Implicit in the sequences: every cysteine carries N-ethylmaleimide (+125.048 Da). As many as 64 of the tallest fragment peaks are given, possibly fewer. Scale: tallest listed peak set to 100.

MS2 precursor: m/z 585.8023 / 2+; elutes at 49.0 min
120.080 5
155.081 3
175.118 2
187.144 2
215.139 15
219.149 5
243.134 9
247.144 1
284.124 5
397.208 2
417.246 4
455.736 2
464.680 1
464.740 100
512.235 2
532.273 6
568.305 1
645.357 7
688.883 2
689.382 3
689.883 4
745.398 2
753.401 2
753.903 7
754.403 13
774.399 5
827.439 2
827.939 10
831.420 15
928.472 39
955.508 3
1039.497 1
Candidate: LEPGEIDIER
Conf.: 99%
Mods: none; Elemental formula: C50H83N13O19; Precursor error: -2.4 ppm; Intensity explained: 77%; Backbone bonds with an ion: 7 of 9; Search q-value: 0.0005; Precursor neutral mass: 1169.590 Da
Identified fragments:
y8^2	464.74
y8	928.47
a2	215.14
y7	831.42
b2	243.13
y5	645.36
y4	532.27
y6	774.40
int. EPG	284.12
y3	417.25
int. PG	155.08
y1	175.12
int. PGEID	512.24
b4	397.21
y8-H2O^2	455.74
y9-H2O	1039.50

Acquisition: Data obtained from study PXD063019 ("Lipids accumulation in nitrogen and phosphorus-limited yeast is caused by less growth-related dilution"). Species listed for the study: Yarrowia lipolytica and Rhodotorula toruloides. Conditions of this sample: strain: IFO0880; material: cells; method: label-free data-dependent acquisition, Orbitrap Fusion Lumos. Protein cleavage by trypsin. The spectra were recorded with HCD fragmentation.